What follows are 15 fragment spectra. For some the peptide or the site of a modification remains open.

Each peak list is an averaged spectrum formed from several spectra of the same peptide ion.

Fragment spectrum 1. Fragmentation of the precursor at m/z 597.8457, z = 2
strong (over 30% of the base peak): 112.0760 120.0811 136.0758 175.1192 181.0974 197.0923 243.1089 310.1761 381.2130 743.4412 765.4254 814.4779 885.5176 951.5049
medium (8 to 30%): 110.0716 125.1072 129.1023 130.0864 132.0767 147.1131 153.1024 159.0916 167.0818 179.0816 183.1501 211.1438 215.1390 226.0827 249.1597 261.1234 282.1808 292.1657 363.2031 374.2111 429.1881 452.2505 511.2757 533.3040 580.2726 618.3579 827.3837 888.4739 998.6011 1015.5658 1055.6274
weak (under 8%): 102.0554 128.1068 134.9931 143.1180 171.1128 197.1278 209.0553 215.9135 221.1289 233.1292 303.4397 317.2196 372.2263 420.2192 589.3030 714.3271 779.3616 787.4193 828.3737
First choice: (ac)-PGIAAPIIGTSR - 0.99
Elemental formula: C53H91N15O16
Ions assigned: y1 = 175.12, y3 = 363.20, y4 = 420.22, y5 = 533.30, y7 = 743.44, y7++ = 372.23, y8 = 814.48, y9 = 885.52, y10 = 998.60, y11 = 1055.63, b2 = 197.09, b3 = 310.18, b4 = 381.21, b5 = 452.25, b2-H2O = 179.08, b3-H2O = 292.17, a1 = 112.08, a3 = 282.18, int GI-CO = 143.12, int GI = 171.11, int PI-CO = 183.15, int PI = 211.14

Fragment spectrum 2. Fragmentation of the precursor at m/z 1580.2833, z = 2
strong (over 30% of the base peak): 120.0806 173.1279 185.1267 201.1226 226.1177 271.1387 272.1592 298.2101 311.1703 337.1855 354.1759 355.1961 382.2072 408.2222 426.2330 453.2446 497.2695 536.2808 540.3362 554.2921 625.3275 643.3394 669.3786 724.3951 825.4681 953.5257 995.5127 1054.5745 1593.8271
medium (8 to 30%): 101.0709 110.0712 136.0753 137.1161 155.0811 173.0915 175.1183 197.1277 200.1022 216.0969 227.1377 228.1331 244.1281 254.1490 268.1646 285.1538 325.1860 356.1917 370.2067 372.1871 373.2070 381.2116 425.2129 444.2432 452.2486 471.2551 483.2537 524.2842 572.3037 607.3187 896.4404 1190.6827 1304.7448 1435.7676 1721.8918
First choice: ILTNQTNLTSTFYTGSIGHDVSTGVEFTR - 0.60
Ions assigned: y1 = 175.12, y8 = 896.44, y9 = 995.51, Imm-Q = 101.07, Imm-H = 110.07, Imm-F = 120.08, Imm-Y = 136.08

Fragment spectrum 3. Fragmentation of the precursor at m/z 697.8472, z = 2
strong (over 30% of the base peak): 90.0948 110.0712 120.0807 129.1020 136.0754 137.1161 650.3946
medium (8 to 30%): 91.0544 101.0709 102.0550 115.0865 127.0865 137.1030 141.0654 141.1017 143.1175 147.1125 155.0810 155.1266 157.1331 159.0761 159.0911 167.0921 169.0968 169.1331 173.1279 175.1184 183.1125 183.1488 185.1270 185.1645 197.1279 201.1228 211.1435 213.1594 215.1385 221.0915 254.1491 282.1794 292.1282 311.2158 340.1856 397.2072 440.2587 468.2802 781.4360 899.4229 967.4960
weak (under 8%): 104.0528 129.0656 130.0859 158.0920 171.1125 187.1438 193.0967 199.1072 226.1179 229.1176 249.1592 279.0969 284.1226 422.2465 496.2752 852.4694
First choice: ASIYN(deam)AMPLEGVK(deam) - 0.60
Ions assigned: b2 = 159.08, y1-H2O = 130.09, b2-H2O = 141.07, b3-H2O = 254.15, Imm-E = 102.06, Imm-M = 104.05, Imm-Y = 136.08

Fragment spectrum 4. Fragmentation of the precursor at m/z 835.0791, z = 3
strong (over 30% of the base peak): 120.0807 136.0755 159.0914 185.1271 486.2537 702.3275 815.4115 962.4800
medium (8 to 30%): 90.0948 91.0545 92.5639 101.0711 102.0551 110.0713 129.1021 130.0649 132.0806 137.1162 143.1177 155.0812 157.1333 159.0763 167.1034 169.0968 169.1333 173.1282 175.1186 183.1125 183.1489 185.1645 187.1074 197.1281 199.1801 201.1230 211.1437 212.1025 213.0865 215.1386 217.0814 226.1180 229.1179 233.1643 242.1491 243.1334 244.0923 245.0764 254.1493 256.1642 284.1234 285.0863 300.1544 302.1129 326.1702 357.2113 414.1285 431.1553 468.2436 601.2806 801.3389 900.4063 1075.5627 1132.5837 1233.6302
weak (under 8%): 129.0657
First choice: WDEVGVDVVAEATGLFLTDETAR(+10) - 0.99
Elemental formula: C104[13C]6H169N23[15N]4O39
Ions assigned: y1 = 185.13, y2 = 256.16, y3 = 357.21, y4 = 486.25, y5 = 601.28, y6 = 702.33, y7 = 815.41, y8 = 962.48, y9 = 1075.56, y10 = 1132.58, y11 = 1233.63, b2 = 302.11, b3 = 431.16, b7 = 801.34, b8 = 900.41, y4-H2O = 468.24, int TG = 159.08, int LT-H2O = 197.13, int EV-CO = 201.12, int LT = 215.14, int TD = 217.08, int EV = 229.12, int DE = 245.08, int VAE = 300.15, Imm-E = 102.06, Imm-F = 120.08, Imm-W = 159.09

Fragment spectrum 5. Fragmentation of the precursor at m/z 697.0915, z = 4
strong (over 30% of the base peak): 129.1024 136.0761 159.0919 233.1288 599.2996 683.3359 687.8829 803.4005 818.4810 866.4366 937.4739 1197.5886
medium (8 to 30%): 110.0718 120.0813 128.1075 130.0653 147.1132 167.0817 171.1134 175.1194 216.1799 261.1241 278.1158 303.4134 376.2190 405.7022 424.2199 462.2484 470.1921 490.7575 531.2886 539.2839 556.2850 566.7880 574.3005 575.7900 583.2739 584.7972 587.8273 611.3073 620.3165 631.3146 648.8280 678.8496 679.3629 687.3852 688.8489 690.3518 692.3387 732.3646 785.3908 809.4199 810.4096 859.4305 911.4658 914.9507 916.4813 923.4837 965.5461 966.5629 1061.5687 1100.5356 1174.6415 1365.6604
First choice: NHGHIINIGS(carb)TAGSWPYAGGNVYGATK - 0.90
Elemental formula: C123H181N37O38
Ions assigned: y1 = 147.11, y4 = 376.22, y5 = 539.28, y8 = 809.42, y9 = 866.44, y10 = 937.47, y11 = 1100.54, y12 = 1197.59, y12++ = 599.30, y13++ = 692.34, y1-H2O = 129.10, y13-H2O = 1365.66, y13-H2O++ = 683.34, Imm-H = 110.07, Imm-Y = 136.08, Imm-W = 159.09

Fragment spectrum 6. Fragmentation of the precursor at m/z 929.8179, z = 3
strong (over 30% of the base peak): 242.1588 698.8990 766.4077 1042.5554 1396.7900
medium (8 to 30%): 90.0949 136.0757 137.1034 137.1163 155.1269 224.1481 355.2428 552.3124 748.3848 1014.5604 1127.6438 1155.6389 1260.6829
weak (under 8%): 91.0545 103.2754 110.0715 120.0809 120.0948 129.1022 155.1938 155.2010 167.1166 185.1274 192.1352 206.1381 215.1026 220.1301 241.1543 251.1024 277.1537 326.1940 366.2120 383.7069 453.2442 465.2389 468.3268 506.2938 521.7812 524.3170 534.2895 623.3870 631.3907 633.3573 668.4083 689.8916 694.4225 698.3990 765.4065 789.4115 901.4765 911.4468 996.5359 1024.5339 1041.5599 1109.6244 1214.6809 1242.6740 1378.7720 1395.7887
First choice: IGSDAYNQGLSERR(+10)AQSVVDYLISK(+8) - 0.90
Elemental formula: C107[13C]12H193N29[15N]6O41
Ions assigned: y1 = 155.13, y2 = 242.16, y3 = 355.24, y4 = 468.33, y5 = 631.39, y12 = 1396.79, y12++ = 698.90, y1-H2O = 137.12, y2-H2O = 224.15, y9-NH3 = 1014.56, y12-H2O = 1378.77, y12-H2O++ = 689.89, int VD = 215.10, int YL = 277.15, int R(+10)AQ = 366.21, int R(+10)AQS = 453.24, Imm-Y = 136.08

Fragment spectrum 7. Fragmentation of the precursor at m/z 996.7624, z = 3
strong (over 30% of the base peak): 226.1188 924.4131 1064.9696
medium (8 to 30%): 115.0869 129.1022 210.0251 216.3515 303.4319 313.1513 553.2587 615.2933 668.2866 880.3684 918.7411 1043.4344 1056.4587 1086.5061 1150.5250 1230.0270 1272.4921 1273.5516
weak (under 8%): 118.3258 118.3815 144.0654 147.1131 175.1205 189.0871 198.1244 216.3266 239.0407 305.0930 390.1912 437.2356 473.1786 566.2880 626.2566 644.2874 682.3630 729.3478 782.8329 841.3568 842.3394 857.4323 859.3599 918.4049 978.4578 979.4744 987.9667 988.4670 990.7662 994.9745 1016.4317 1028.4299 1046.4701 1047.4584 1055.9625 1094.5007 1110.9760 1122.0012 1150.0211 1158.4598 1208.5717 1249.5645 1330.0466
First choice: DTPQ(deam)SC(cam)GLPPIEEYKNDYPDDYNEK - 0.99
Elemental formula: C129H186N30O50S
Ions assigned: y1 = 147.11, y3 = 390.19, y4 = 553.26, y5 = 668.29, y7 = 880.37, y8 = 1043.43, y9 = 1158.46, y10 = 1272.49, y16++ = 1016.43, y17++ = 1064.97, y19++ = 1150.02, y20++ = 1230.03, y21++ = 1273.55, y1-H2O = 129.10, y17-H2O++ = 1055.96, y17-NH3++ = 1056.46, b8-H2O = 842.34, b11-NH3 = 1150.53, b19-H2O++ = 1094.50, a2 = 189.09, prec-H2O+++ = 990.77, int SC(cam)G = 305.09, int PPIE = 437.24, int PPIEE = 566.29, int PPIEEY = 729.35

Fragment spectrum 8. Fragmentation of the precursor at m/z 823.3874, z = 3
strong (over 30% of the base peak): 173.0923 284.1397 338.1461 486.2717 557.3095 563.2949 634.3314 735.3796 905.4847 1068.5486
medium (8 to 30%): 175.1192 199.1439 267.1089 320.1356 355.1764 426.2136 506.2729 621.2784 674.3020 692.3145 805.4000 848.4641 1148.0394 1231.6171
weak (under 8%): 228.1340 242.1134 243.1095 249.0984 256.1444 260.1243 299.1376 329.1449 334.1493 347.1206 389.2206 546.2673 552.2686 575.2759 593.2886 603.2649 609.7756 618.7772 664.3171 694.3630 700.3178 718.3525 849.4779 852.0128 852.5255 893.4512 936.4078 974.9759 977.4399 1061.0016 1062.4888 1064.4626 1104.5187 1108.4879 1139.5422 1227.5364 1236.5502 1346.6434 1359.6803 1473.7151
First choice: TASSGDYNK(pam)NQYYGITAGPAYR - 0.99
Elemental formula: C108H158N30O37
Ions assigned: y1 = 175.12, y4 = 506.27, y5 = 563.29, y6 = 634.33, y7 = 735.38, y8 = 848.46, y9 = 905.48, y10 = 1068.55, y11 = 1231.62, y12 = 1359.68, y13 = 1473.72, b2 = 173.09, b3 = 260.12, y5-NH3 = 546.27, y7-NH3 = 718.35, b3-H2O = 242.11, b4-H2O = 329.14, b9-H2O = 977.44, int NQ = 243.11, int SSGD = 347.12, y8 13C = 849.48

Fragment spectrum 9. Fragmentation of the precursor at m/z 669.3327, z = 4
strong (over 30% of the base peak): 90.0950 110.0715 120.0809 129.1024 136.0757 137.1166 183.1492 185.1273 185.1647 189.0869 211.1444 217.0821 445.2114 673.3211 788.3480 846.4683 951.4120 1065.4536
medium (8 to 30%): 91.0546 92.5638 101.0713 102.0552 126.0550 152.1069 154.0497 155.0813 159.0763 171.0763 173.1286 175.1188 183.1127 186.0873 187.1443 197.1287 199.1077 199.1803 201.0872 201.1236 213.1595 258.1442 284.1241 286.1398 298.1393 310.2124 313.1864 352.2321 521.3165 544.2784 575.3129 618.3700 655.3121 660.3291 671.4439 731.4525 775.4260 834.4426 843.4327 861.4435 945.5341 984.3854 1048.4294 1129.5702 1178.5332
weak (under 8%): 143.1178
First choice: M(ox)QVGPKSEPIKGDLLNYDEVMER(+10) - 0.90
Elemental formula: C108[13C]6H186N26[15N]4O39S2
Ions assigned: y1 = 185.13, y3 = 445.21, y4 = 544.28, y5 = 673.32, y6 = 788.35, y7 = 951.41, y8 = 1065.45, y9 = 1178.53, y5-H2O = 655.31, y8-NH3 = 1048.43, int GDL = 286.14, int PKS = 313.19, Imm-Q = 101.07, Imm-E = 102.06, Imm-Y = 136.08

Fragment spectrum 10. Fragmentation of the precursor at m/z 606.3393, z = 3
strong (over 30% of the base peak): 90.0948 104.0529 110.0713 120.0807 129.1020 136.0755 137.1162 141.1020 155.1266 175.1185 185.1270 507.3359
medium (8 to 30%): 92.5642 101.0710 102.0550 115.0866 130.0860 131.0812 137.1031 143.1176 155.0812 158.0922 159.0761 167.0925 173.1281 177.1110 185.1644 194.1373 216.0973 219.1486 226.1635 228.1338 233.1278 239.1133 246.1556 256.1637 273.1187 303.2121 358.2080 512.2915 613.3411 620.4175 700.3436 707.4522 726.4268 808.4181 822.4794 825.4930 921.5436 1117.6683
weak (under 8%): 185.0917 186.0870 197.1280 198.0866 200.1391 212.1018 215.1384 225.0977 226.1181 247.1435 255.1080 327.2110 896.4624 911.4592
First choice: VFQTHSPVVDSISVK(+8)R(+10) - 0.99
Elemental formula: C68[13C]12H131N17[15N]6O24
Ions assigned: y1 = 185.13, y4 = 507.34, y5 = 620.42, y6 = 707.45, y7 = 822.48, y8 = 921.54, y10 = 1117.67, b2 = 247.14, b6 = 700.34, b8 = 896.46, a2 = 219.15, Imm-Q = 101.07, Imm-H = 110.07, Imm-F = 120.08

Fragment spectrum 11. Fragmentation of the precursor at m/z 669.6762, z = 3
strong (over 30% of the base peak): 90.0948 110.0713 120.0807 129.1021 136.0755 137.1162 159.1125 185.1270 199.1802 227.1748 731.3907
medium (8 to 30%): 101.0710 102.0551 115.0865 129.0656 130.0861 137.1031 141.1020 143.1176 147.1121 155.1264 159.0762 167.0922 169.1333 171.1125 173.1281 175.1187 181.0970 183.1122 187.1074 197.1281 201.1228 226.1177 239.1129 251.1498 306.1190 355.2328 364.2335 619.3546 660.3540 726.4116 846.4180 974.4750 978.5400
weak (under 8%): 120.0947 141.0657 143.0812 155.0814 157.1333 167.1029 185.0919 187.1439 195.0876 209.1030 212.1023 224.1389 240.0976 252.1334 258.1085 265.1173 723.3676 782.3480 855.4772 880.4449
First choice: ILILHADHEQN(deam)ASTSTVR(cit) - 0.25; ILILHADHEQ(deam)NASTSTVR(cit) - 0.20; ILILHADHEQ(deam)N(deam)ASTSTVR - 0.10
Too few site-determining ions to place the modification firmly.
Ions assigned for the first candidate: b2 = 227.17, y1-NH3 = 159.08, a2 = 199.18, Imm-Q = 101.07, Imm-E = 102.06, Imm-H = 110.07

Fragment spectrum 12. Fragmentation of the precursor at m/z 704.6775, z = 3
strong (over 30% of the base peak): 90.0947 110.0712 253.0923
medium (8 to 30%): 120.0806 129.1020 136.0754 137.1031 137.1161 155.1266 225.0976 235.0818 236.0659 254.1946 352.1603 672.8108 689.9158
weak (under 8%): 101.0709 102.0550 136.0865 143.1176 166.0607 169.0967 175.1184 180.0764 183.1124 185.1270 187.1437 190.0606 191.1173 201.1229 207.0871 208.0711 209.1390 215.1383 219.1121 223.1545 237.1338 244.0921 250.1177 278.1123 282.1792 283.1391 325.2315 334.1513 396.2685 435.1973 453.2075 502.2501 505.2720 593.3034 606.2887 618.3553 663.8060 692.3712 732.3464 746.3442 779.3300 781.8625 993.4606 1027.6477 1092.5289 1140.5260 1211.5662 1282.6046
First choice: DHVTLGEM(cam)H(cam)SGLDFAAAVK - 0.30; DHVTLGEM(cam)HSGLD(cam)FAAAVK - 0.10; DHVTLGE(cam)M(cam)HSGLDFAAAVK - 0.05; DHVTLGEMH(cam)SGLD(cam)FAAAVK - 0.05
Too few site-determining ions to place the modification firmly.
Ions assigned for the first candidate: b2 = 253.09, b3 = 352.16, b4 = 453.21, y1-H2O = 129.10, b2-H2O = 235.08, b3-H2O = 334.15, b4-H2O = 435.20, a2 = 225.10, Imm-E = 102.06, Imm-H = 110.07, Imm-F = 120.08

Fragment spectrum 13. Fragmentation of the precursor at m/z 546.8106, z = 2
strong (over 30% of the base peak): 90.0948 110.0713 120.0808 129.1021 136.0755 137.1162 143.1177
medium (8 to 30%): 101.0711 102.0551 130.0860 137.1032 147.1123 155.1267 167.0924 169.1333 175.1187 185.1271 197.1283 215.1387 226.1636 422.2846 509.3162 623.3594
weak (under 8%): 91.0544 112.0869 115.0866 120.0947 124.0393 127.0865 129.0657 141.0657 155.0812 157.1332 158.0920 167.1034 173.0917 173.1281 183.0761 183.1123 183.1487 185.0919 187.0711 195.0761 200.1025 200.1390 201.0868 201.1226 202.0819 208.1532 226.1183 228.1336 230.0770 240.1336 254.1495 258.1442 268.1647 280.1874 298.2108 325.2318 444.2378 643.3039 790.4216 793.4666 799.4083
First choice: GLEGINSPVAK(+8) - 0.99
Elemental formula: C41[13C]6H81N11[15N]2O16
Ions assigned: y1 = 155.13, y2 = 226.16, y3 = 325.23, y4 = 422.28, y5 = 509.32, y6 = 623.36, y8 = 793.47, y1-H2O = 137.12, y2-H2O = 208.15, a2 = 143.12, int PVA = 268.16, Imm-E = 102.06

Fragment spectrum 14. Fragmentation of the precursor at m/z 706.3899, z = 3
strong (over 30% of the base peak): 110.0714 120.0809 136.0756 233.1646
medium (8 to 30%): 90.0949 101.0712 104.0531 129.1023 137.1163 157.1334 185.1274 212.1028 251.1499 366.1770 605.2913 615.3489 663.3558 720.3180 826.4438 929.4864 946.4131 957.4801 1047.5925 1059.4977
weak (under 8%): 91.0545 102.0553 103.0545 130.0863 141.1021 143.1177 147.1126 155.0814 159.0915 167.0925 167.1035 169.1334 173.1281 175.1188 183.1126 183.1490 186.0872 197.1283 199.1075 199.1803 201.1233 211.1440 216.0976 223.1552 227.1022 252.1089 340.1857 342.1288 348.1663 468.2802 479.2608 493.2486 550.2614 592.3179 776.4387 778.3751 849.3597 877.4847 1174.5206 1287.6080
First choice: R(+10)STIFPNMIGLTIAVHNGR(+10) - 0.99
Elemental formula: C80[13C]12H153N21[15N]8O25S
Ions assigned: y1 = 185.13, y4 = 493.25, y5 = 592.32, y6 = 663.36, y7 = 776.44, y8 = 877.48, y10 = 1047.59, b4 = 468.28, b5 = 615.35, b7 = 826.44, b8 = 957.48, a8 = 929.49, Imm-M = 104.05, Imm-H = 110.07, Imm-F = 120.08

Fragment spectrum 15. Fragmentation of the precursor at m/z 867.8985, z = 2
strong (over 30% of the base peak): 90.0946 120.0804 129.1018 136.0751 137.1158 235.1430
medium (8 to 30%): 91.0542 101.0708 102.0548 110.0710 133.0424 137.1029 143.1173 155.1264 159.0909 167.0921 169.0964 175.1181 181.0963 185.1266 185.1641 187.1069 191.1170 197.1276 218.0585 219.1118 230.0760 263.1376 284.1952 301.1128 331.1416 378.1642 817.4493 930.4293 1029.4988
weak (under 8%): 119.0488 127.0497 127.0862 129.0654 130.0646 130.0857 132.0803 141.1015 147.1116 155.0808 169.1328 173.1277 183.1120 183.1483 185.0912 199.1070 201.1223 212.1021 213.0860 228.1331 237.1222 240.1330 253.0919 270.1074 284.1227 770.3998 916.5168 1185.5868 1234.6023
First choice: C(cam)GLD(cam)GVVC(cam)SAQEAVR(cam) - 0.50; C(cam)GLDGVVC(cam)SAQE(cam)AVR(cam) - 0.05
Too few site-determining ions to place the modification firmly.
Ions assigned for the first candidate: b2 = 218.06, b3 = 331.14, a1 = 133.04, Imm-Q = 101.07, Imm-E = 102.05

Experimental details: Origin (species): Escherichia coli. Precursors were fragmented using HCD.